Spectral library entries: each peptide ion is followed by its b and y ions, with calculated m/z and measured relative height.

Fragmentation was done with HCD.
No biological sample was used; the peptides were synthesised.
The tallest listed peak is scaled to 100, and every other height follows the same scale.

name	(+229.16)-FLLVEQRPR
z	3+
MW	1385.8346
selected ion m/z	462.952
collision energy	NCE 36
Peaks
175.1190 | 15% = y1
214.6400 | 2% = y3^2+
272.1717 | 31% = y2
278.6693 | 100% = y4^2+
343.1906 | 4% = y5^2+
377.2386 | 29% = b1
392.7249 | 4% = y6^2+
428.2728 | 3% = y3
449.2669 | 8% = y7^2+
490.3227 | 77% = b2
505.8089 | 14% = y8^2+
556.3314 | 8% = y4
558.3423 | 9% = b7^2+
603.4067 | 77% = b3
606.8687 | 9% = b8^2+
685.3740 | 9% = y5
702.4752 | 26% = b4
784.4424 | 6% = y6
831.5178 | 20% = b5
897.5265 | 3% = y7
959.5764 | 2% = b6
1010.6105 | 1% = y8

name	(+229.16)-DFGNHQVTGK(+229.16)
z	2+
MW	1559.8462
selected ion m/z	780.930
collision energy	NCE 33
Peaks
345.1971 | 67% = b1
376.2757 | 32% = y1
433.2972 | 56% = y2
492.2656 | 20% = b2
534.3448 | 100% = y3
608.8354 | 37% = y9^2+
633.4133 | 71% = y4
663.3300 | 71% = b4
761.4719 | 44% = y5
800.3889 | 55% = b5
898.5308 | 29% = y6
928.4474 | 52% = b6
1027.5159 | 35% = b7
1216.6636 | 48% = y9

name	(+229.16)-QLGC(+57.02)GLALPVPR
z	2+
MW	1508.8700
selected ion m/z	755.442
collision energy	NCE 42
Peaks
175.1190 | 34% = y1
272.1717 | 53% = y2
358.2288 | 100% = b1
371.2401 | 3% = y3
468.2929 | 46% = y4
471.3128 | 20% = b2
528.3343 | 14% = b3
581.3770 | 12% = y5
652.4141 | 11% = y6
688.3650 | 12% = b4
745.3864 | 58% = b5
765.4981 | 4% = y7
822.5196 | 10% = y8
858.4705 | 49% = b6
929.5076 | 62% = b7
982.5502 | 4% = y9
1039.5717 | 28% = y10
1042.5917 | 19% = b8
1152.6558 | 23% = y11

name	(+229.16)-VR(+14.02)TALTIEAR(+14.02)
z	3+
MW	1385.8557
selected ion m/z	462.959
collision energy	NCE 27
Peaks
189.1346 | 12% = y1
250.1813 | 4% = b2^2+
260.1717 | 64% = y2
300.7052 | 3% = b3^2+
302.1767 | 2% = y5^2+
336.2237 | 2% = b4^2+
389.2143 | 8% = y3
392.7657 | 2% = b5^2+
443.2896 | 6% = b6^2+
499.8316 | 8% = b7^2+
502.2984 | 9% = y4
564.3529 | 100% = b8^2+
599.8715 | 13% = b9^2+
603.3461 | 13% = y5
716.4301 | 5% = y6
787.4672 | 4% = y7
888.5149 | 2% = y8

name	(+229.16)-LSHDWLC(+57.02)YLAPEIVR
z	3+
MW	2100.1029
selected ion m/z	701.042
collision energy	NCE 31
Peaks
175.1190 | 9% = y1
284.1762 | 7% = b3^2+
307.1870 | 12% = y5^2+
341.6897 | 55% = b4^2+
342.7056 | 2% = y6^2+
343.2543 | 1% = b1
387.2714 | 4% = y3
430.2863 | 2% = b2
434.7294 | 100% = b5^2+
491.2714 | 62% = b6^2+
516.3140 | 2% = y4
560.7946 | 1% = y9^2+
567.3452 | 6% = b3
571.2867 | 80% = b7^2+
613.3668 | 76% = y5
652.8184 | 37% = b8^2+
682.3721 | 56% = b4
684.4039 | 74% = y6
709.3604 | 12% = b9^2+
744.8790 | 6% = b10^2+
797.4880 | 58% = y7
868.4515 | 15% = b5
960.5513 | 52% = y8
981.5355 | 18% = b6
1120.5819 | 71% = y9
1141.5662 | 4% = b7
1233.6660 | 18% = y10
1419.7454 | 2% = y11
1488.7507 | 1% = b10